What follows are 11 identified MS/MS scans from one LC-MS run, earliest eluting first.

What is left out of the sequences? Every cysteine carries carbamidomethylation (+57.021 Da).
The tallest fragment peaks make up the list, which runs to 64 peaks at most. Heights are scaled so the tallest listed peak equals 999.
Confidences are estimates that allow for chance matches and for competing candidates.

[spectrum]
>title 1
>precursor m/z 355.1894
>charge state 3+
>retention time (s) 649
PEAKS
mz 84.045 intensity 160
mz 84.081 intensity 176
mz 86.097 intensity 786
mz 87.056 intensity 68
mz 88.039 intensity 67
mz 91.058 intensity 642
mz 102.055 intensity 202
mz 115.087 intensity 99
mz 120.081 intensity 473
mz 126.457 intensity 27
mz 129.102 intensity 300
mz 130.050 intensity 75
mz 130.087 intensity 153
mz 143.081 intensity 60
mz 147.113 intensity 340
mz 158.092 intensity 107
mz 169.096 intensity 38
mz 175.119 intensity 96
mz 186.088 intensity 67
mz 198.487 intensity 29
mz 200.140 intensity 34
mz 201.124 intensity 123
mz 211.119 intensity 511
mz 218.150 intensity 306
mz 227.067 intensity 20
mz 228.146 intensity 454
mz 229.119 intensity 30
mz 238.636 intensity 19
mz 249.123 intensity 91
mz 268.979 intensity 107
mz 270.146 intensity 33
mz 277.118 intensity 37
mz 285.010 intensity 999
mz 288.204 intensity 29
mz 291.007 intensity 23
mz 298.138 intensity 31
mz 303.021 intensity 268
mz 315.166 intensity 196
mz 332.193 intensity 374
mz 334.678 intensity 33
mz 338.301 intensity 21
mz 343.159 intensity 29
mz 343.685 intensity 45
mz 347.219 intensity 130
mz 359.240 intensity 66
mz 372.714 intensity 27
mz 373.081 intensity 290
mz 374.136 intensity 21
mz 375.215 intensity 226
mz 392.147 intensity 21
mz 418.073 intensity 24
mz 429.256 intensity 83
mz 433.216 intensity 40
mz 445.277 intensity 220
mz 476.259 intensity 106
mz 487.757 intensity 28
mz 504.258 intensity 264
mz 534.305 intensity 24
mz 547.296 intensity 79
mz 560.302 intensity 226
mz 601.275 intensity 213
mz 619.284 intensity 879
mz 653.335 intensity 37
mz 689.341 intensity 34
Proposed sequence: ARFEDLNAK
Probability correct: 99%
Labelled peaks:
  619.284 b(5)
  86.097 immonium L/I
  211.119 b(2)-NH3
  120.081 immonium F
  228.146 b(2)
  332.193 y(3)
  147.113 y(1)
  218.150 y(2)
  129.102 y(1)-H2O
  504.258 b(4)
  560.302 y(5)
  375.215 b(3)
  445.277 y(4)
  601.275 b(5)-H2O
  102.055 immonium E
  315.166 y(3)-NH3
  84.081 immonium K-NH3
  84.045 immonium E-H2O
  130.087 y(1)-NH3
  347.219 a(3)
  201.124 y(2)-NH3
  158.092 internal-NA-CO
  476.259 a(4)
  249.123 internal-FE-CO
  87.056 immonium N
  186.088 internal-NA
  88.039 immonium D
  277.118 internal-FE
  689.341 y(6)
  200.140 y(2)-H2O
  229.119 internal-DL
  343.159 internal-DLN
  487.757 y(8)-H2O(2+)
  392.147 internal-FED
  374.136 internal-FED-H2O

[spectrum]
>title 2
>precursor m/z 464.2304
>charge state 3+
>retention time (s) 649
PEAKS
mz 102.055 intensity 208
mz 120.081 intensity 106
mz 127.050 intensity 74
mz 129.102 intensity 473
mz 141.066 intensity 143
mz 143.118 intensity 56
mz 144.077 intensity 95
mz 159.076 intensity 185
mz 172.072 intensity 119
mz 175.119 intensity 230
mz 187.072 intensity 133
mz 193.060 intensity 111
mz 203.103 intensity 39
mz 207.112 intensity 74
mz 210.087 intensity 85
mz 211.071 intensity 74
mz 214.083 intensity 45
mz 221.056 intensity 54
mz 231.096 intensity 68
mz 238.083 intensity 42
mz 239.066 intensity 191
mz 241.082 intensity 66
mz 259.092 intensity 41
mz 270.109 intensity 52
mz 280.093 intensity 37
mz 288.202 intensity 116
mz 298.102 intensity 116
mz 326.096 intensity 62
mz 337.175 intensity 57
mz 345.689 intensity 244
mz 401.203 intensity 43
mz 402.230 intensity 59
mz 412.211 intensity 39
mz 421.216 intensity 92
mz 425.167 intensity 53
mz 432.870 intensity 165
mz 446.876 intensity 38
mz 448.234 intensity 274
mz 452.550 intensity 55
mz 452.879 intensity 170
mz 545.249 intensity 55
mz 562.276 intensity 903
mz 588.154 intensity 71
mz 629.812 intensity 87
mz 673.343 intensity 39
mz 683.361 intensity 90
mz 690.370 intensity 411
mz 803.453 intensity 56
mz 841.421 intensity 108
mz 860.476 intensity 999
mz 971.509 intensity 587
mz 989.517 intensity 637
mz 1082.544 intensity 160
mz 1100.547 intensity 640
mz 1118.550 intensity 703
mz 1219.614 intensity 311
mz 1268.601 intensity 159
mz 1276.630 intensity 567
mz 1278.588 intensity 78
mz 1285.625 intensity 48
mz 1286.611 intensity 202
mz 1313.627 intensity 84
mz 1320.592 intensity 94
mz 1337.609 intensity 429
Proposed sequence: NGTEEGLKNCIR
Probability correct: 99%
Labelled peaks:
  860.476 y(7)
  562.276 y(4)
  1100.547 y(9)-H2O
  989.517 y(8)
  971.509 y(8)-H2O
  1276.630 y(11)
  690.370 y(5)
  1219.614 y(10)
  448.234 y(3)
  345.689 y(5)(2+)
  175.119 y(1)
  102.055 immonium E
  159.076 internal-GT
  141.066 internal-GT-H2O
  187.072 internal-EG
  172.072 b(2)
  288.202 y(2)
  144.077 a(2)
  629.812 y(11)-H2O(2+)
  231.096 internal-TE
  241.082 internal-EE-H2O
  402.230 y(6)(2+)
  337.175 y(5)-NH3(2+)
  803.453 y(6)
  545.249 y(4)-NH3
  259.092 internal-EE
  203.103 internal-TE-CO
  673.343 y(5)-NH3

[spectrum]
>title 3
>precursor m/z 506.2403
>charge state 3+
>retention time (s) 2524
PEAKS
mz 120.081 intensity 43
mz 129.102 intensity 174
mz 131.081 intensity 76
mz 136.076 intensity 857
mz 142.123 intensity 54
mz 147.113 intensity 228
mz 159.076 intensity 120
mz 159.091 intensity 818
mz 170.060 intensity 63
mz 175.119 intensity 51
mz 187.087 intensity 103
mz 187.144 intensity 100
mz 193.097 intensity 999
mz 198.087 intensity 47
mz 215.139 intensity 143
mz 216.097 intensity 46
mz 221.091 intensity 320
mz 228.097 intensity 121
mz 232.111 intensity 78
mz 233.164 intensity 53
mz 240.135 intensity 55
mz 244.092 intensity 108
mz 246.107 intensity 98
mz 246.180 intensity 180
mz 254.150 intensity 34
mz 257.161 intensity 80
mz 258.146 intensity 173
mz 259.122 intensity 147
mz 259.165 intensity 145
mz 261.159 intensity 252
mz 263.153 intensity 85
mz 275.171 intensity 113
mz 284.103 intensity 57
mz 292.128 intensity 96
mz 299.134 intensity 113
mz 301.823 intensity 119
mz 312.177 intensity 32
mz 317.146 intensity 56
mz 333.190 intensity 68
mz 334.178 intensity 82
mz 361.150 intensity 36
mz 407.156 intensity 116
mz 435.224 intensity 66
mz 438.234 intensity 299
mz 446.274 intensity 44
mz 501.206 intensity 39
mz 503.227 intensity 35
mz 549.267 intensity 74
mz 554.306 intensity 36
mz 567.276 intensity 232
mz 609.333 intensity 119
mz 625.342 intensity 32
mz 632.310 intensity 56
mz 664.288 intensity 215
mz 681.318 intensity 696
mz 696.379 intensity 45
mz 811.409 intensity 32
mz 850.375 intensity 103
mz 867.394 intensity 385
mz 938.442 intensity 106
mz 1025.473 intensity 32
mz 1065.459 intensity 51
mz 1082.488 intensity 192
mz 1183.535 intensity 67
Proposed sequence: GYITGSAWNEYQK
Probability correct: 99%
Labelled peaks:
  193.097 a(2)
  136.076 immonium Y
  159.091 immonium W
  681.318 y(5)
  867.394 y(6)
  221.091 b(2)
  438.234 y(3)
  567.276 y(4)
  147.113 y(1)
  664.288 y(5)-NH3
  1082.488 y(9)
  129.102 y(1)-H2O
  258.146 y(2)-NH3
  215.139 internal-IT
  228.097 internal-TGS-H2O
  159.076 internal-TG
  407.156 internal-NEY
  275.171 y(2)
  244.092 internal-NE
  938.442 y(7)
  850.375 y(6)-NH3
  187.144 internal-IT-CO
  246.107 internal-TGS
  292.128 internal-YQ
  334.178 b(3)
  257.161 y(2)-H2O
  131.081 internal-TG-CO
  549.267 y(4)-H2O
  1183.535 y(10)
  435.224 b(4)
  632.310 b(7)-H2O
  317.146 internal-TGSA
  1065.459 y(9)-NH3
  198.087 internal-GSA-H2O
  216.097 internal-GSA
  501.206 internal-AWNE
  1025.473 y(8)

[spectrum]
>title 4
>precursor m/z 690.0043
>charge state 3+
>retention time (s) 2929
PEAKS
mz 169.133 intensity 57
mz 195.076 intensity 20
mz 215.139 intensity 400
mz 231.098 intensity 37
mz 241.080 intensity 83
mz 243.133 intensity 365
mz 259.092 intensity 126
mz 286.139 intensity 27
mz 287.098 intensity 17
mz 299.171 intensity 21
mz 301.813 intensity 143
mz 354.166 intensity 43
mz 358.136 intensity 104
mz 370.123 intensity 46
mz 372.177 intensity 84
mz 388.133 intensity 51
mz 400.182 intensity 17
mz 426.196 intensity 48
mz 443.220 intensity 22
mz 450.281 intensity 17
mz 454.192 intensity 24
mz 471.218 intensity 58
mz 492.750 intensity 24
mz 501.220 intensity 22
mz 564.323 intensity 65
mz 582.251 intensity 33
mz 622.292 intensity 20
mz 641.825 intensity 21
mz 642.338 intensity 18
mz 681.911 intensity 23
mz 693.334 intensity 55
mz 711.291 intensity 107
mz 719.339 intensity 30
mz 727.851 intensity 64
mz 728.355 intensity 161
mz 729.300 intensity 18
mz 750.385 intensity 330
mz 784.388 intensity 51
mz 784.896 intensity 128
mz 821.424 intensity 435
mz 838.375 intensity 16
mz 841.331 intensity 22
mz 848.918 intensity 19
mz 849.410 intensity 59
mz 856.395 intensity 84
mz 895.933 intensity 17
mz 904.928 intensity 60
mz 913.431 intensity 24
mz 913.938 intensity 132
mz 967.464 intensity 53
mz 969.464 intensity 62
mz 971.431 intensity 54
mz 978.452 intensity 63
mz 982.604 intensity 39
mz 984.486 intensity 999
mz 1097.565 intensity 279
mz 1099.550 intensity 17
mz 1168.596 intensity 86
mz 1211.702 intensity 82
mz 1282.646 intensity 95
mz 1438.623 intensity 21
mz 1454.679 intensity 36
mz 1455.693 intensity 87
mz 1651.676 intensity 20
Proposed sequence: IEEELGDNAIYAGENFRK
Probability correct: 99%
Labelled peaks:
  984.486 y(8)
  821.424 y(7)
  215.139 a(2)
  243.133 b(2)
  750.385 y(6)
  1097.565 y(9)
  259.092 internal-EE
  358.136 internal-GDNA
  1282.646 y(11)
  1168.596 y(10)
  372.177 b(3)
  241.080 internal-EE-H2O
  564.323 y(4)
  727.851 y(13)(2+)
  969.464 y(17)-NH3(2+)
  904.928 y(16)-NH3(2+)
  971.431 b(9)
  967.464 y(8)-NH3
  784.388 y(14)(2+)
  388.133 internal-EEE
  370.123 internal-EEE-H2O
  354.166 b(3)-H2O
  231.098 internal-EE-CO
  1454.679 y(13)
  719.339 y(13)-NH3(2+)
  286.139 internal-LGD
  913.431 y(16)(2+)
  492.750 y(8)(2+)
  501.220 b(4)
  299.171 internal-NAI
  641.825 y(11)(2+)
  848.918 y(15)(2+)
  287.098 internal-GDN
  450.281 y(3)
  400.182 internal-LGDN

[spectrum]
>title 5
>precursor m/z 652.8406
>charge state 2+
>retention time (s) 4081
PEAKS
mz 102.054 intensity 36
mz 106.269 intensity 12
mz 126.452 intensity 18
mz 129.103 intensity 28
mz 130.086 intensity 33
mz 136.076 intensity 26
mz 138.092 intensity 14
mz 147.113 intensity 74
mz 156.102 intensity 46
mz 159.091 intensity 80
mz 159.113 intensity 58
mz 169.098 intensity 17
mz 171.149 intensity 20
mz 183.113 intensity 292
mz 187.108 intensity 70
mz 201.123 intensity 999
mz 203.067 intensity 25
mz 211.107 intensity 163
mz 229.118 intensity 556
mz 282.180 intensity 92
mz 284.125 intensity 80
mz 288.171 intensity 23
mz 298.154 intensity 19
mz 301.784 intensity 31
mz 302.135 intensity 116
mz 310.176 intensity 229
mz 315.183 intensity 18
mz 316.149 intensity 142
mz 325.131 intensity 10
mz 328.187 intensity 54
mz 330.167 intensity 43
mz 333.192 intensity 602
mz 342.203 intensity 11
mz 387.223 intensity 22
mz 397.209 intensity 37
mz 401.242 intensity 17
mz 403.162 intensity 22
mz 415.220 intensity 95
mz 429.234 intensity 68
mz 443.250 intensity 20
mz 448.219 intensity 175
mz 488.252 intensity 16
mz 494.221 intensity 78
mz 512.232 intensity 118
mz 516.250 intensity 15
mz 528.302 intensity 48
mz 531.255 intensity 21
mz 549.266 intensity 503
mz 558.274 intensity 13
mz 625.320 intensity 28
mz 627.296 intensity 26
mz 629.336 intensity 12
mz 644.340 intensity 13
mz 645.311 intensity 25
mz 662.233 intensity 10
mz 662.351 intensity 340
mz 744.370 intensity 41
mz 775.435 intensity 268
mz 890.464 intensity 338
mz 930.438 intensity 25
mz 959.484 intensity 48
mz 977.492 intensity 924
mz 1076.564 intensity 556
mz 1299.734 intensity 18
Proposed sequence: EVVSDLITDWK
Probability correct: 99%
Labelled peaks:
  201.123 a(2)
  977.492 y(8)
  333.192 y(2)
  229.118 b(2)
  1076.564 y(9)
  549.266 y(4)
  662.351 y(5)
  890.464 y(7)
  775.435 y(6)
  310.176 b(3)-H2O
  448.219 y(3)
  211.107 b(2)-H2O
  316.149 internal-SDL
  512.232 b(5)-H2O
  302.135 internal-VSD
  415.220 b(4)
  159.091 immonium W
  284.125 internal-VSD-H2O
  147.113 y(1)
  187.108 internal-VS
  429.234 internal-SDLI
  159.113 internal-VS-CO
  328.187 b(3)
  959.484 y(8)-H2O
  330.167 internal-ITD
  397.209 b(4)-H2O
  102.054 a(1)
  130.086 y(1)-NH3
  625.320 b(6)-H2O
  129.103 y(1)-H2O
  203.067 internal-SD
  403.162 internal-TDW
  387.223 a(4)
  531.255 y(4)-H2O
  443.250 internal-DLIT
  315.183 y(2)-H2O
  169.098 internal-VS-H2O
  644.340 y(5)-H2O
  342.203 internal-DLI

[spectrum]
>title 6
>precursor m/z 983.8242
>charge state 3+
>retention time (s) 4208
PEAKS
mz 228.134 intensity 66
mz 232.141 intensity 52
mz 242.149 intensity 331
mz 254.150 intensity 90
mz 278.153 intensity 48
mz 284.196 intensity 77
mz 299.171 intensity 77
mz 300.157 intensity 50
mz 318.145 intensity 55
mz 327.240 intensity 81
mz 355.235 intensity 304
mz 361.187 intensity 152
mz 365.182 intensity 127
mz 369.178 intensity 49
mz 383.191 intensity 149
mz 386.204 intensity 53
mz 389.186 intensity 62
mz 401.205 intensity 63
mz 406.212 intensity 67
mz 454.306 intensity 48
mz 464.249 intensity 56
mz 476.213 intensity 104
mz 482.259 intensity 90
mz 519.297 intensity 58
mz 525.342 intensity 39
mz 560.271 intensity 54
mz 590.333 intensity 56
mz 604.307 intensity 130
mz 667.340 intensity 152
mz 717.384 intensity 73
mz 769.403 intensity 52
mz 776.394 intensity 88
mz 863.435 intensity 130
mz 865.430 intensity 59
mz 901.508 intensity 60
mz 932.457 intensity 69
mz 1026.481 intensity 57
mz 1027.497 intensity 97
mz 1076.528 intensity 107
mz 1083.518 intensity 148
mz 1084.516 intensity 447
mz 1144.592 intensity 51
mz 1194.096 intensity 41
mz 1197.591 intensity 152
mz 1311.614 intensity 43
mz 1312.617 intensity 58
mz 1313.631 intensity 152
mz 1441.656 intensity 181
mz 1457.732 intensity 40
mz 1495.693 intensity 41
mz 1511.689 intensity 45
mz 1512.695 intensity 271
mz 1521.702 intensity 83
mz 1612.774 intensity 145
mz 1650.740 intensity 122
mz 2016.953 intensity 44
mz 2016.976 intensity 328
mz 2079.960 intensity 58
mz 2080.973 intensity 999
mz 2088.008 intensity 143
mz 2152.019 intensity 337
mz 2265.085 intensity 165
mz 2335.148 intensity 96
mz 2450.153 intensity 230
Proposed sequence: EGITVNAIAPGYIETEM(ox)NEALLKDEGR
Probability correct: 99%
Labelled peaks:
  2080.973 y(18)
  2152.019 y(19)
  2016.976 y(18)-CH4SO
  2450.153 y(22)
  2265.085 y(20)
  667.340 b(7)-H2O
  361.187 y(3)
  383.191 b(4)-H2O
  2088.008 y(19)-CH4SO
  604.307 y(5)
  1650.740 y(14)
  1076.528 y(19)(2+)
  476.213 y(4)
  482.259 b(5)-H2O
  1521.702 y(13)
  299.171 internal-NAI
  717.384 y(6)
  401.205 b(4)
  901.508 y(8)
  318.145 internal-PGY
  560.271 internal-PGYIE
  386.204 internal-TVNA
  232.141 y(2)
  1144.592 y(10)
  300.157 b(3)
Probably co-isolated: AAVLVAEDLGYSGEALQMK, 2+, precursor 983.00. Ions: b(3) 242.149, y(2) 278.153, b(4) 355.235, y(3) 406.212, y(4) 519.297, b(6) 525.342, y(5) 590.333, b(8) 769.403, y(7) 776.394, y(10) 1083.518, y(12) 1311.614

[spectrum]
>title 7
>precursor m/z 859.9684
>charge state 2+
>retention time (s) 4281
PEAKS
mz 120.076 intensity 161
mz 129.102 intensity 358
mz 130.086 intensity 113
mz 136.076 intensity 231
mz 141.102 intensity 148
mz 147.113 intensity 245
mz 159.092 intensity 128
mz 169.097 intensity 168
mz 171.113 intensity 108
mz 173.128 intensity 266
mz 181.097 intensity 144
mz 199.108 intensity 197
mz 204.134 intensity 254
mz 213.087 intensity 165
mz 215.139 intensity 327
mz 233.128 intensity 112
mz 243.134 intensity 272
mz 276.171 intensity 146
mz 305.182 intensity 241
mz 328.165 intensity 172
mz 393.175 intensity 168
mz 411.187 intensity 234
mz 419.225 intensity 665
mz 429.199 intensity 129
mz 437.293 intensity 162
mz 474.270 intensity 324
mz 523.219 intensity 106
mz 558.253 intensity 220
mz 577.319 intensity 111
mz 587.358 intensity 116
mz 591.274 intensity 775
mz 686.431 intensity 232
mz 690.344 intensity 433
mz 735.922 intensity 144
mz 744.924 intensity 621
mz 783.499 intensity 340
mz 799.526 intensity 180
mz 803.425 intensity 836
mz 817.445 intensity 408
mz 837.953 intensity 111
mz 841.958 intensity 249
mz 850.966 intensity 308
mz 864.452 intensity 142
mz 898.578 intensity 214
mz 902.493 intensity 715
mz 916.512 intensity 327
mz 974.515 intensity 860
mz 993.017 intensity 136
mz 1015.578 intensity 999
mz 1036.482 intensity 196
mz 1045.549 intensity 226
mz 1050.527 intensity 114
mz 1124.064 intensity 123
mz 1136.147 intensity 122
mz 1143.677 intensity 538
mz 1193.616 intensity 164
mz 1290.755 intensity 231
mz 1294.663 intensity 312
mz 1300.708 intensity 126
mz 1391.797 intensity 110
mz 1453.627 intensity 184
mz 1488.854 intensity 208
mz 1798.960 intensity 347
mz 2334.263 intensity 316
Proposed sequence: (ac)-STPTFKLVLVGDGGTGK
Probability correct: 99%
Labelled peaks:
  1015.578 y(11)
  803.425 y(9)
  591.274 y(7)
  902.493 y(10)
  419.225 y(5)
  744.924 y(15)(2+)
  1143.677 y(12)
  690.344 y(8)
  817.445 b(7)
  129.102 y(1)-H2O
  916.512 b(8)
  474.270 internal-PTFK
  850.966 p-H2O(2+)
  204.134 y(2)
  147.113 y(1)
  305.182 y(3)
  411.187 b(4)-H2O
  558.253 b(5)-H2O
  1488.854 y(15)
  199.108 internal-TP
  213.087 b(2)-H2O
  276.171 internal-FK
  181.097 internal-TP-H2O
  735.922 y(15)-H2O(2+)
  429.199 b(4)
  1300.708 b(12)
  587.358 internal-PTFKL
  130.086 y(1)-NH3
  1391.797 y(14)
  171.113 internal-TP-CO

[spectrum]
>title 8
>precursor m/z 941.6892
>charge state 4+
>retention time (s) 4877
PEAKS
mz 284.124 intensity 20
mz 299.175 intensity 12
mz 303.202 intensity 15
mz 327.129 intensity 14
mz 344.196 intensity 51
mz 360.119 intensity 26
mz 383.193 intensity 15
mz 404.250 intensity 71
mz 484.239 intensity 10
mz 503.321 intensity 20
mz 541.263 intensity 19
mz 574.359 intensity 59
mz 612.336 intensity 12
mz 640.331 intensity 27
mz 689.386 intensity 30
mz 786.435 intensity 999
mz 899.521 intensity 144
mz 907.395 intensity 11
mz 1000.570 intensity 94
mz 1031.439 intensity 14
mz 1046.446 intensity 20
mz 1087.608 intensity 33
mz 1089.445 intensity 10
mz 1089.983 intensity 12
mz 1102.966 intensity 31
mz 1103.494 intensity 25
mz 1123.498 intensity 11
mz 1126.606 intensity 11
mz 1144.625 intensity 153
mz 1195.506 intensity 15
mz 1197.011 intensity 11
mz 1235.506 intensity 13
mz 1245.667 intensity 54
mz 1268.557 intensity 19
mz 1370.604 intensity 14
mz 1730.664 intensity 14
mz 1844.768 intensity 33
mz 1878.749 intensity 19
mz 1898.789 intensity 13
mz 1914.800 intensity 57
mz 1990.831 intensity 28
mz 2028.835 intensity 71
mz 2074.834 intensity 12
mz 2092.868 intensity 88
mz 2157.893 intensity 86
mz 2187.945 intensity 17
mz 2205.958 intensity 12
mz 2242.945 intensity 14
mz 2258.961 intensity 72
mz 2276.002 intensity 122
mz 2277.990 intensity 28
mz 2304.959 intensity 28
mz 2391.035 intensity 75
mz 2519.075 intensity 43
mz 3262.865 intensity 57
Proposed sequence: ITFPDM(ox)WTNTCCSHPLNLANETGSTLPDAVTGVK
Probability correct: 90%
Labelled peaks:
  786.435 y(8)
  1144.625 y(12)
  899.521 y(9)
  2276.002 b(19)
  1000.570 y(10)
  2258.961 b(19)-NH3
  404.250 y(4)
  574.359 y(6)
  1245.667 y(13)
  344.196 b(3)-H2O
  2519.075 b(21)
  1087.608 y(11)
  1102.966 b(18)(2+)
  689.386 y(7)
  284.124 internal-PDA
  1046.446 b(17)(2+)
  503.321 y(5)
  541.263 internal-PDAVTG
  2187.945 b(18)-NH3
  303.202 y(3)
  383.193 internal-PDAV
  1195.506 b(20)(2+)
  2074.834 b(17)-NH3
  907.395 b(7)
  1126.606 y(12)-H2O
  484.239 internal-PDAVT

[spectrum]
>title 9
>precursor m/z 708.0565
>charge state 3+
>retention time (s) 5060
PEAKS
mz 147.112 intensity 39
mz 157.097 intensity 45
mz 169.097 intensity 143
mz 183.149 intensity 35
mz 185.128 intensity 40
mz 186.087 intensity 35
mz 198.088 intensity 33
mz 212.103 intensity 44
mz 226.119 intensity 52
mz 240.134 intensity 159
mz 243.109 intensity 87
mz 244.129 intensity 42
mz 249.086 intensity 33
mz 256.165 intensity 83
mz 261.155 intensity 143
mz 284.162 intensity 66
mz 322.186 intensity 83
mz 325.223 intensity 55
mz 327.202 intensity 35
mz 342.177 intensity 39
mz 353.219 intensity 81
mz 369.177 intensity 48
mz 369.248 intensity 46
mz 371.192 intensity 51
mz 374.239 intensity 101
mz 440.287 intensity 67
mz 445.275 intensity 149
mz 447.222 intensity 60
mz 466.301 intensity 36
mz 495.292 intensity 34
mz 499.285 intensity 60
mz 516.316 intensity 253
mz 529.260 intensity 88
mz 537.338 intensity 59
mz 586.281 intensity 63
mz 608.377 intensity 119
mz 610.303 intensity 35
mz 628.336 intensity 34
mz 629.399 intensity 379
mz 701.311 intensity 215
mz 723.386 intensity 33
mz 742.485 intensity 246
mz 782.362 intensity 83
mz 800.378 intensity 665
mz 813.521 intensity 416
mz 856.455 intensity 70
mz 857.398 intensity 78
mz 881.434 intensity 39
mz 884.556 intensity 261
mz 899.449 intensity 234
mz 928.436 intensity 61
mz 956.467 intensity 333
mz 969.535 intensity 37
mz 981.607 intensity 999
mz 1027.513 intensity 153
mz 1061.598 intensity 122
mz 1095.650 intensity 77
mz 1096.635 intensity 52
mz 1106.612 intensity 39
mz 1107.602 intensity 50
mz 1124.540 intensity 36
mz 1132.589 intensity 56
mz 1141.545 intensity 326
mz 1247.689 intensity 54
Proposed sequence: DGEKVGDVVGANPAAILAALNK
Probability correct: 99%
Labelled peaks:
  981.607 y(10)
  800.378 b(8)
  813.521 y(8)
  629.399 y(6)
  956.467 b(10)
  1141.545 b(12)
  884.556 y(9)
  516.316 y(5)
  742.485 y(7)
  899.449 b(9)
  701.311 b(7)
  240.134 internal-PAA
  1027.513 b(11)
  445.275 y(4)
  261.155 y(2)
  169.097 internal-PA
  374.239 y(3)
  529.260 b(5)
  243.109 internal-GAN
  782.362 b(8)-H2O
  256.165 internal-VVG
  353.219 internal-PAAI
  1095.650 y(11)
  586.281 b(6)
  499.285 y(5)-NH3
  537.338 internal-PAAILA
  371.192 internal-VGDV
  369.248 internal-AAIL
  157.097 internal-VG
  212.103 internal-NP
  244.129 y(2)-NH3
  185.128 internal-AI
  147.112 y(1)
  881.434 b(9)-H2O
  342.177 internal-VGAN
  466.301 internal-PAAIL
  327.202 internal-VVGA
  186.087 internal-AN

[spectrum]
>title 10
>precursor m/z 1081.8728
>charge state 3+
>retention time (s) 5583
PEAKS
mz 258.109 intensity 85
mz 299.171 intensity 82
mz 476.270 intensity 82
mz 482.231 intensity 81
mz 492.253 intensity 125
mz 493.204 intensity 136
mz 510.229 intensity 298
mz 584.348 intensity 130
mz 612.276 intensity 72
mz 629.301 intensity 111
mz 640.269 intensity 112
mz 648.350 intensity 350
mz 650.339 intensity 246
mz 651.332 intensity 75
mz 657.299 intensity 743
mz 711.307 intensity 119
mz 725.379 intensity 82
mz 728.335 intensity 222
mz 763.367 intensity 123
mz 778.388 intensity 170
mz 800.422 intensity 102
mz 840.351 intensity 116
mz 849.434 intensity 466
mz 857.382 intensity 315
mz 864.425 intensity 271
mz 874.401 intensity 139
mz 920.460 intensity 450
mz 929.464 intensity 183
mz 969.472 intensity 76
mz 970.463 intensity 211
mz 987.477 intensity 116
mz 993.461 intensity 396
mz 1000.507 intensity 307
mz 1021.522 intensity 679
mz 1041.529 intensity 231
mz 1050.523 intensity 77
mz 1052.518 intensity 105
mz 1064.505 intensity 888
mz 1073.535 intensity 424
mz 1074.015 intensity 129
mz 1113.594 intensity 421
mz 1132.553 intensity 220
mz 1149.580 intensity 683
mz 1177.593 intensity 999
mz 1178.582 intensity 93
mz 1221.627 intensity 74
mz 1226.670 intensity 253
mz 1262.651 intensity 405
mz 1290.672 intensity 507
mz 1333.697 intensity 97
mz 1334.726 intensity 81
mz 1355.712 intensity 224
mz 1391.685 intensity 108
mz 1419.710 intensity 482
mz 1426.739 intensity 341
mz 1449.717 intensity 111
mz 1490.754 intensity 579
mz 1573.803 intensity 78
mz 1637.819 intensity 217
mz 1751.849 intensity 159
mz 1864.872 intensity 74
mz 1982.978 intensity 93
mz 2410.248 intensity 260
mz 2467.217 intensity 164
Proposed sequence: DIKEKLCYVALDFEQEIQTAAQSSSLEK
Probability correct: 90%
Labelled peaks:
  1149.580 b(9)
  1021.522 y(10)
  849.434 y(8)
  920.460 y(9)
  1262.651 y(12)
  650.339 y(6)
  1132.553 b(9)-NH3
  778.388 y(7)
  1391.685 y(13)
  1333.697 b(11)
  299.171 b(5)-NH3(2+)
  476.270 y(4)
  1050.523 b(8)
Probably co-isolated: QGLNNFAEILAETDGVM(ox)VAR, 2+, precursor 1082.54. Ions: y(4) 492.253, y(6) 648.350, y(7) 763.367, y(8) 864.425, b(8) 874.401, b(9) 987.477, y(9) 993.461, y(12) 1290.672, y(13) 1419.710, y(15) 1637.819, y(16) 1751.849

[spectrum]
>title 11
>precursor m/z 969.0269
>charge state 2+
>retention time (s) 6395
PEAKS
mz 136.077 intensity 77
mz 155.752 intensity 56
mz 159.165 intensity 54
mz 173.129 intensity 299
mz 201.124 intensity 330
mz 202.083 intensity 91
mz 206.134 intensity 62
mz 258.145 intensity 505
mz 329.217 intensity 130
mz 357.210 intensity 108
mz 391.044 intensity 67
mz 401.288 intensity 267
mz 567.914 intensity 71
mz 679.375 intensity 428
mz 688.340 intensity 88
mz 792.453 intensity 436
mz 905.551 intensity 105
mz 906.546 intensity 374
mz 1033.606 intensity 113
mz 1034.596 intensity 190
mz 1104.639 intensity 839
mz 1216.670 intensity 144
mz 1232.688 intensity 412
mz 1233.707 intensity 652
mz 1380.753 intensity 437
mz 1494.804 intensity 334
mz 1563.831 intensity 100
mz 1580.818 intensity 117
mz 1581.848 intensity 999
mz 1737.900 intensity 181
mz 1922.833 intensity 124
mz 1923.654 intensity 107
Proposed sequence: SIGVSNFQAQLLYDLLR
Probability correct: 99%
Labelled peaks:
  1104.639 y(9)
  258.145 b(3)
  792.453 y(6)
  679.375 y(5)
  1232.688 y(10)
  201.124 b(2)
  173.129 a(2)
  401.288 y(3)
  329.217 a(4)
  1580.818 y(13)
  1033.606 y(8)
  357.210 b(4)
  905.551 y(7)
  1563.831 y(13)-NH3
  202.083 internal-SN
  688.340 b(7)-NH3
  136.077 immonium Y

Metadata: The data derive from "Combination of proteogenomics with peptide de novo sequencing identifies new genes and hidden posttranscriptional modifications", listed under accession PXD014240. Taxonomy: Sordaria macrospora. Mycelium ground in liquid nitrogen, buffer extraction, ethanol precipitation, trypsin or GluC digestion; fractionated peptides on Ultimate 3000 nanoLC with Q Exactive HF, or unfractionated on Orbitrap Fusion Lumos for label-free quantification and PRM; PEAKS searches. Conditions of this sample: strain: R19027 (wild type); genotype: wild type; genome: PRJNA391581; material: mycelium; time: 7 days; medium: BMM liquid medium; method: trypsin digestion, pH 8. The digesting enzyme was trypsin.